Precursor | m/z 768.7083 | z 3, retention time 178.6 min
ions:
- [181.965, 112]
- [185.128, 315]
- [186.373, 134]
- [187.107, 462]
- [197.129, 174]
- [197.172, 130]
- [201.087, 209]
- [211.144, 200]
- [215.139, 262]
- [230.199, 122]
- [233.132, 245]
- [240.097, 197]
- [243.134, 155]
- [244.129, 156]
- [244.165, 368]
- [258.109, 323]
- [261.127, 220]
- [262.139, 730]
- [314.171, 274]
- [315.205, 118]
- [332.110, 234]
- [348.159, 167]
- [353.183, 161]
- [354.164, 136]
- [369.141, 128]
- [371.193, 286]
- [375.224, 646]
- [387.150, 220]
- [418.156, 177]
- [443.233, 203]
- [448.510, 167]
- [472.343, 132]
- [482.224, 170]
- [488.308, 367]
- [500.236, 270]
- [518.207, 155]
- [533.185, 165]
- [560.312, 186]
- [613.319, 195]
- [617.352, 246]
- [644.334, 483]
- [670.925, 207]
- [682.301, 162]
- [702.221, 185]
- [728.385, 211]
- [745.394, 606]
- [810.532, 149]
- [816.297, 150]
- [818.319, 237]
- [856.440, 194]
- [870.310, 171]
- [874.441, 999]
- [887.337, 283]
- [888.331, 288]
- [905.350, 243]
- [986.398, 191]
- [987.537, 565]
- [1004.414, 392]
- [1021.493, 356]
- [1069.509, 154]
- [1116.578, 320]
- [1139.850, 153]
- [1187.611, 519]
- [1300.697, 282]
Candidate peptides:
1. SVDDTNSDAVLAELEQEILDK	99%
Monoisotopic mass: 2303.1016 Da; Error: +0.6 ppm; Explained intensity: 63%; Bonds covered: 12 of 20; Source protein: Fumarate hydratase class I (fumA, Q8KE57); Position in protein: 207-227; Species: Chlorobaculum tepidum; Measured neutral mass: 2303.103 Da
Ion assignments: 262.139 is y2, 375.224 is y3, 488.308 is y4, 617.352 is y5, 874.441 is y7, 987.537 is y8, 1116.578 is y9, 1187.611 is y10, 1300.697 is y11, 187.107 is b2, 518.207 is b5, 905.350 is b9, 1004.414 is b10, 244.129 is y2-H2O, 728.385 is y6-NH3, 856.440 is y7-H2O, 816.297 is b8-H2O, 887.337 is b9-H2O, 888.331 is b9-NH3, 986.398 is b10-H2O, 185.128 is internal-LA, 201.087 is internal-AE, 215.139 is internal-EL-CO, 240.097 is internal-EQ-H2O, 243.134 is internal-EL, 258.109 is internal-EQ, 314.171 is internal-LAE, 332.110 is internal-DDT, 353.183 is internal-LEQ-H2O, 369.141 is internal-EQE-H2O, 371.193 is internal-LEQ, 387.150 is internal-EQE, 418.156 is internal-DTNS, 500.236 is internal-ELEQ

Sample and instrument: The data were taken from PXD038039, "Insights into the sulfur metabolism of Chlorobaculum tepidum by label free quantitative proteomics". Sample from Chlorobaculum tepidum TLS. Sample conditions: material: whole cell lysate; time: 40 hours post incubation. Protein cleavage by trypsin. For these spectra the fragmentation method was HCD.